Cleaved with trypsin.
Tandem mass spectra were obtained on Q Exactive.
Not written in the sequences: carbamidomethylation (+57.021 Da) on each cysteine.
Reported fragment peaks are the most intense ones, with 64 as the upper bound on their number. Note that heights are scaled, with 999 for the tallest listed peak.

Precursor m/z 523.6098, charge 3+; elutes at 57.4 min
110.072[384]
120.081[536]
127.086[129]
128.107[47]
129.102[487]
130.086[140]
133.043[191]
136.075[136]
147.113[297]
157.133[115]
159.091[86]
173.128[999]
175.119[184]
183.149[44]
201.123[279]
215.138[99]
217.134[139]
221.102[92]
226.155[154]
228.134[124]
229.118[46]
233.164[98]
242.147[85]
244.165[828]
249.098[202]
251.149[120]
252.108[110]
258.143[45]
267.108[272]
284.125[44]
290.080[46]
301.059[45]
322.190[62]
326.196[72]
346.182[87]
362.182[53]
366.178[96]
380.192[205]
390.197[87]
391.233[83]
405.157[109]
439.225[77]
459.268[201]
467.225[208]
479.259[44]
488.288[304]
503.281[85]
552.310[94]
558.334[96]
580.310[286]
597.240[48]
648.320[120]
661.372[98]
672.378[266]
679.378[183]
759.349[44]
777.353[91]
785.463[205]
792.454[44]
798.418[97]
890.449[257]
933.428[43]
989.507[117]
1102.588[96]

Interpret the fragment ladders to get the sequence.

Taking the precursor at m/z 523.6098 with its charge of 3+, we get a neutral mass of 1567.808 Da.

Stepping through the y ions from the C-terminus, beginning from water plus a proton (19.018):
y1 147.113: +128.095 = K
y2 244.165: +97.052 = P
y3 391.233: +147.068 = F
y4 488.288: +97.055 = P
y5 648.320: +160.032 = C(+57.02)
y6 777.353: +129.033 = E
y7 890.449: +113.096 = L/I
y8 989.507: +99.058 = V
y9 1102.588: +113.081 = L/I
Interval from the last y ion to the full peptide (MH+): 466.23 = residues left unassigned

b ions, from the N-terminus, starting at a proton (1.007):
b2 201.123: +200.116 = perhaps L/I + S, or T + V (order unknown)
b4 467.225: +266.102 = perhaps E + H (order unknown)
b5 580.310: +113.085 = L/I
b6 679.378: +99.068 = V
b7 792.454: +113.076 = L/I

Partial sequence: (200.116 Da)(266.102 Da)LVLECPFPK. L = Leu or Ile.

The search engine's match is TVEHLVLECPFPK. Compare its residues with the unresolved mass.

200.116 Da is TV, whose residues add up to 200.116.
266.102 Da is EH, whose residues add up to 266.102.
Peptide mass: 1567.807 Da (calculated).

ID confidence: secure
Labelled peaks: 110.072 -> immonium H; 120.081 -> immonium F; 129.102 -> y1-H2O; 130.086 -> y1-NH3; 133.043 -> immonium C(cam); 147.113 -> y1; 173.128 -> a2; 201.123 -> b2; 226.155 -> y2-H2O; 229.118 -> int VE; 244.165 -> y2; 249.098 -> int EH-H2O; 251.149 -> int HL; 267.108 -> int EH; 290.080 -> int EC; 362.182 -> int EHL-H2O; 366.178 -> int VEH; 380.192 -> int EHL; 391.233 -> y3; 405.157 -> int CPF; 467.225 -> b4; 479.259 -> int VEHL; 488.288 -> y4; 552.310 -> a5; 580.310 -> b5; 648.320 -> y5; 661.372 -> b6-H2O; 679.378 -> b6; 759.349 -> y6-H2O; 777.353 -> y6; 792.454 -> b7; 890.449 -> y7; 989.507 -> y8; 1102.588 -> y9